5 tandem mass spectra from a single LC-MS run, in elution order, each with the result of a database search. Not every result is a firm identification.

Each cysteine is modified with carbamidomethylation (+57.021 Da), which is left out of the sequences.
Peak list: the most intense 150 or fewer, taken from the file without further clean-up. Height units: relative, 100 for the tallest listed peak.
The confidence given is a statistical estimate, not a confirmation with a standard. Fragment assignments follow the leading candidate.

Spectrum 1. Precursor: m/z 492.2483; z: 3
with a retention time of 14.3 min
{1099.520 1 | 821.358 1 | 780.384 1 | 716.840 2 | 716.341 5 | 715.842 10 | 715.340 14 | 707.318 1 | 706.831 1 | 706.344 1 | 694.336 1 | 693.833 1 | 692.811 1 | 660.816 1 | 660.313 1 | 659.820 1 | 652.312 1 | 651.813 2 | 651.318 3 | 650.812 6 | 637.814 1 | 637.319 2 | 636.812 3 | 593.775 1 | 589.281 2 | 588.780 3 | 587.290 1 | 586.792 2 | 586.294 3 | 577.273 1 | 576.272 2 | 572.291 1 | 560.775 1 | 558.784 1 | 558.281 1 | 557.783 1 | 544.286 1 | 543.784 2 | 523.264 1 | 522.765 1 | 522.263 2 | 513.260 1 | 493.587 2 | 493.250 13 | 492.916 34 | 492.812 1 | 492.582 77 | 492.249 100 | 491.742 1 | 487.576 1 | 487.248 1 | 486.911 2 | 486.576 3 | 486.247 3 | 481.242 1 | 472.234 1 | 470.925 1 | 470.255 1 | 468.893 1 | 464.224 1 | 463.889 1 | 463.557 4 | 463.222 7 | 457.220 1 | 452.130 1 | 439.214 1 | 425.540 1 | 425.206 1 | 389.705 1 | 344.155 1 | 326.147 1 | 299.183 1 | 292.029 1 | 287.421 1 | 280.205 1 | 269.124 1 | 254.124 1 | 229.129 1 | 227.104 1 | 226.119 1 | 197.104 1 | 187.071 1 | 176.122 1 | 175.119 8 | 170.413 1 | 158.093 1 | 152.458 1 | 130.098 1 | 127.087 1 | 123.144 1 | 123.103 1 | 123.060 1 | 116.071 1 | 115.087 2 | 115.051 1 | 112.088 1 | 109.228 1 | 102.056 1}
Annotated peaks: y(1) 175.119, y(6) 576.272, y(7) 707.318, y(9) 821.358, y(13)^2 588.780, b(2) 115.051, b(3) 299.183, b(6) 470.255, b(12)^2 522.263, b(13)^2 557.783, b(14)^2 586.294, b(15)^2 650.812, y(1)-NH3 158.093, y(3)-NH3 344.155, b(12)-H2O^2 513.260, p-H2O^3 486.247, p-NH3^3 486.576, p^3 492.249, int. GE 187.071, immonium E 102.056, immonium R-NH3 112.088, y(1) iso1 176.122, p-NH3^3 iso1 486.911, p-NH3^3 iso2 487.248, p^3 iso1 492.582, p^3 iso2 492.916, p^3 iso3 493.250, b(12)^2 iso1 522.765, b(12)^2 iso2 523.264, b(13)^2 iso1 558.281, b(13)^2 iso2 558.784, y(6) iso1 577.273, b(14)^2 iso1 586.792, b(14)^2 iso2 587.290, y(13)^2 iso1 589.281, b(15)^2 iso1 651.318
Candidate: GGR[+28.0313]GGGR[+28.0313]GGMGSAGER
ID confidence: probable, 90%
From protein: RNA-binding protein EWS (EWSR1, Q01844)
Measured neutral mass: 1473.723 Da

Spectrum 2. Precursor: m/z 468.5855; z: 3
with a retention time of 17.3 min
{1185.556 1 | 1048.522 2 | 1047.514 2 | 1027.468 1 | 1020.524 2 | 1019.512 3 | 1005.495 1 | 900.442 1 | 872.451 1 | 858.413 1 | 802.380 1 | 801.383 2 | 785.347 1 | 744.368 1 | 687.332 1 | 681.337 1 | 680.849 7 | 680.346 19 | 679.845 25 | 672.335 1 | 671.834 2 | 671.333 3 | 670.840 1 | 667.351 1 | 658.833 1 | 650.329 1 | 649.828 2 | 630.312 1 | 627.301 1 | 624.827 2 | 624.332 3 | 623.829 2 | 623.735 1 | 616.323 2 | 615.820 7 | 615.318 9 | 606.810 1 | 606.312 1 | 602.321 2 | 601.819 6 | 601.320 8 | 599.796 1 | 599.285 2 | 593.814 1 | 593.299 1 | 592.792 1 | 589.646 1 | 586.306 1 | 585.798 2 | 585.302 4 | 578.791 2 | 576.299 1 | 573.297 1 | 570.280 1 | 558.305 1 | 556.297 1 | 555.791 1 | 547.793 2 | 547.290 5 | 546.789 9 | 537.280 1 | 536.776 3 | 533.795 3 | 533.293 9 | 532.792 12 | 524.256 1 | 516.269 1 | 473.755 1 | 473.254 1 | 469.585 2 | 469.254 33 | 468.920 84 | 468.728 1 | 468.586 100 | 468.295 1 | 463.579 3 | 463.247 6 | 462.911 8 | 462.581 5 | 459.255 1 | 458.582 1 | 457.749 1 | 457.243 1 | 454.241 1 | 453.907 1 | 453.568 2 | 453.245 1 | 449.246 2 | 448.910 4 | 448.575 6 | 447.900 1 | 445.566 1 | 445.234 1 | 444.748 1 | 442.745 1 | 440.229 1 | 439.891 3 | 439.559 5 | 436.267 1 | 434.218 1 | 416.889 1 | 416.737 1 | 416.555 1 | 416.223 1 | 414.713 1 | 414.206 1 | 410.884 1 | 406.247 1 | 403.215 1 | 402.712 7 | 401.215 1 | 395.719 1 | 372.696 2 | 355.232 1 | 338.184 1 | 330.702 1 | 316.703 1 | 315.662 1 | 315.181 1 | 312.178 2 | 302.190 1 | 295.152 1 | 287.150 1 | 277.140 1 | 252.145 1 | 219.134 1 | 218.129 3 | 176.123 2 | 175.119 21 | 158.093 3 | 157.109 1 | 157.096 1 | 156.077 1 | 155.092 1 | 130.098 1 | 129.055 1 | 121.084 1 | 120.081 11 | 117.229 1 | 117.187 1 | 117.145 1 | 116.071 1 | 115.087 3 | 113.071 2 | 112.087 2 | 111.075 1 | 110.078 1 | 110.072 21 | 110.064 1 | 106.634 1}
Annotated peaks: y(1) 175.119, y(2) 312.178, y(3) 459.255, y(4) 516.269, y(5) 573.297, y(5)^2 287.150, y(6) 630.312, y(6)^2 315.662, y(7) 687.332, y(8) 744.368, y(9) 801.383, y(11)^2 536.776, b(4)^2 302.190, b(5)^2 330.702, b(9)^2 444.748, b(10)^2 473.254, b(11)^2 546.789, b(12)^2 615.318, y(1)-H2O 157.109, y(1)-NH3 158.093, y(2)-NH3 295.152, b(2)-NH3 315.181, b(12)-H2O^2 606.312, p-H2O^3 462.581, p-NH3^3 462.911, p^3 468.586, immonium H 110.072, immonium R-NH3 112.087, immonium F 120.081, immonium H iso1 111.075, immonium F iso1 121.084, y(1) iso1 176.123, p-NH3^3 iso1 463.247, p-NH3^3 iso2 463.579, p^3 iso1 468.920, p^3 iso2 469.254, p^3 iso3 469.585, b(10)^2 iso1 473.755, y(11)^2 iso1 537.280, b(11)^2 iso1 547.290, b(11)^2 iso2 547.793, b(12)-H2O^2 iso1 606.810, b(12)^2 iso1 615.820, b(12)^2 iso2 616.323, y(9) iso1 802.380
Candidate: FR[+28.0313]SR[+28.0313]GGGGGGFHR
ID confidence: probable, 90%
From protein: Splicing factor, proline- and glutamine-rich (SFPQ, P23246)
Measured neutral mass: 1402.735 Da

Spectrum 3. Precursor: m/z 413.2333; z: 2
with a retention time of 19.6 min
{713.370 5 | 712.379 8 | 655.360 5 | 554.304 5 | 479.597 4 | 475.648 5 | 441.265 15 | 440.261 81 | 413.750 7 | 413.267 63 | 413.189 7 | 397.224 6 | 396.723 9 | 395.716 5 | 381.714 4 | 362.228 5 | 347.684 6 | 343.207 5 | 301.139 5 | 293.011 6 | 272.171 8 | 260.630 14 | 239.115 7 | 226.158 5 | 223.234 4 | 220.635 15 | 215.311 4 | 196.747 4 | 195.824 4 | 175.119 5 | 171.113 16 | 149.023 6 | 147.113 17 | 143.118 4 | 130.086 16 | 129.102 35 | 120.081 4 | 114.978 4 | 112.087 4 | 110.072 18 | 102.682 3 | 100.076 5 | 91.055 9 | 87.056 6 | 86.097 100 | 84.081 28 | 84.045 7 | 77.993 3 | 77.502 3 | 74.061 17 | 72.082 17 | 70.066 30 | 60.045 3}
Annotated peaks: y(1) 175.119, y(2) 272.171, y(3) 343.207, y(4) 440.261, y(4)^2 220.635, y(6) 655.360, y(7) 712.379, b(2) 171.113, b(6) 554.304, y(7)-H2O^2 347.684, a(2) 143.118, immonium P 70.066, immonium T 74.061, immonium L/I 86.097, immonium N 87.056, immonium R-NH3 112.087, y(4) iso1 441.265
Candidate: LGTNPAPR
ID confidence: confident, 99%
From protein: Decreased expression in renal and prostate cancer protein (DERPC, P0CG12)
Measured neutral mass: 824.452 Da

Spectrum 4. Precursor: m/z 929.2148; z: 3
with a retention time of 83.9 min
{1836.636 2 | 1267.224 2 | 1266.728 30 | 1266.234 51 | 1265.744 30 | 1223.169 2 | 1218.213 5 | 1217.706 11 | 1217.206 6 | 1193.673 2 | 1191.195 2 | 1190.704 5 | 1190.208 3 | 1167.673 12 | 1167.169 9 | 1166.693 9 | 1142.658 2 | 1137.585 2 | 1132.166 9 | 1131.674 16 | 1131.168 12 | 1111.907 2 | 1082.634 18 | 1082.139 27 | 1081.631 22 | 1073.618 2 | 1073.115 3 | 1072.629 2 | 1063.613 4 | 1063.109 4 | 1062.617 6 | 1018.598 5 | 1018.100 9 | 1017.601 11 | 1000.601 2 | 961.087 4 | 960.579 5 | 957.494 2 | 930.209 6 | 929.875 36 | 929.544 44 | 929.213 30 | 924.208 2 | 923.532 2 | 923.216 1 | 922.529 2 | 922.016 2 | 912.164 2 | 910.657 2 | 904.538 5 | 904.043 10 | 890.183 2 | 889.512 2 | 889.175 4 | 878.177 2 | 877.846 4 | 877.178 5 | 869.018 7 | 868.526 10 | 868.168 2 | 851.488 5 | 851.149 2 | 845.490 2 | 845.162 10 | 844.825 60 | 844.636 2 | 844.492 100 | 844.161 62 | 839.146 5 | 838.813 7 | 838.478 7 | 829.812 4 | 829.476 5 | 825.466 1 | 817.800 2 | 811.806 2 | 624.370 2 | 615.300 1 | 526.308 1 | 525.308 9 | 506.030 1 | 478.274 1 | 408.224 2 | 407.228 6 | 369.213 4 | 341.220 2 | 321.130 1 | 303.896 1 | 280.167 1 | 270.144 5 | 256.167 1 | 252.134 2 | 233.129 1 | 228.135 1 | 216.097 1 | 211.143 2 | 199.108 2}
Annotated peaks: y(3) 407.228, y(4) 478.274, y(9) 1000.601, y(11) 1142.658, y(17)^2 868.526, y(18)^2 904.043, y(19)^2 960.579, y(20)^2 1017.601, y(21)^2 1081.631, y(22)^2 1131.168, y(23)^2 1166.693, y(24)^2 1217.206, y(25)^2 1265.744, y(25)^3 844.161, b(3) 256.167, b(6) 525.308, b(7) 624.370, b(25)^2 1190.208, y(21)-NH3^2 1073.115, p-H2O^3 923.216, p-NH3^3 923.532, p^3 929.213, int. PT 199.108, int. VQ 228.135, int. PTA-H2O 252.134, int. PTA 270.144, int. VPTA 369.213, b(6) iso1 526.308, y(25)^3 iso1 844.492, y(25)^3 iso2 844.825, y(25)^3 iso3 845.162, y(18)^2 iso1 904.538, p^3 iso1 929.544, p^3 iso2 929.875, p^3 iso3 930.209, y(19)^2 iso1 961.087, y(20)^2 iso1 1018.100, y(20)^2 iso2 1018.598, y(21)-NH3^2 iso1 1073.618, y(21)^2 iso1 1082.139, y(21)^2 iso2 1082.634, y(22)^2 iso1 1131.674, y(22)^2 iso2 1132.166, b(25)^2 iso1 1190.704, b(25)^2 iso2 1191.195, y(24)^2 iso1 1217.706, y(24)^2 iso2 1218.213
Candidate: VGVPTAVQNLAPR[+28.0313]AAVAAAAPR[+28.0313]AVAPYK
ID confidence: unlikely, 35%
Measured neutral mass: 2784.623 Da

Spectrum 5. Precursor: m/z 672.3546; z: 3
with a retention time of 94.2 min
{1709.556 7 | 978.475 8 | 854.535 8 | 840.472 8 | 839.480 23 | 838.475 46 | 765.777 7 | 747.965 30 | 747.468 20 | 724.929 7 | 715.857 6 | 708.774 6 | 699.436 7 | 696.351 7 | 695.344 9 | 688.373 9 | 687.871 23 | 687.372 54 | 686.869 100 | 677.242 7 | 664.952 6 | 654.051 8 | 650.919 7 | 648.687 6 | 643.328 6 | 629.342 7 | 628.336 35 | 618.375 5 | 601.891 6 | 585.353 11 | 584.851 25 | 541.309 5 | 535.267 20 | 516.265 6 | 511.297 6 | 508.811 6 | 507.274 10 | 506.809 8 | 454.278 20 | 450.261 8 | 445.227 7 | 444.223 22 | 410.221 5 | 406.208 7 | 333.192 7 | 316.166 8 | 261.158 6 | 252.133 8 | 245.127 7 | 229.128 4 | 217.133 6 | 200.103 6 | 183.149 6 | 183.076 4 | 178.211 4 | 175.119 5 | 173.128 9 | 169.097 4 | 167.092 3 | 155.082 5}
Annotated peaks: no ion series assigned
Candidate: unknown
Measured neutral mass: 2014.042 Da

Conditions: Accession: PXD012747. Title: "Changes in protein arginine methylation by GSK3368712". Sample origin: Homo sapiens. Protease for the digest: trypsin. Note that fragmentation was by HCD.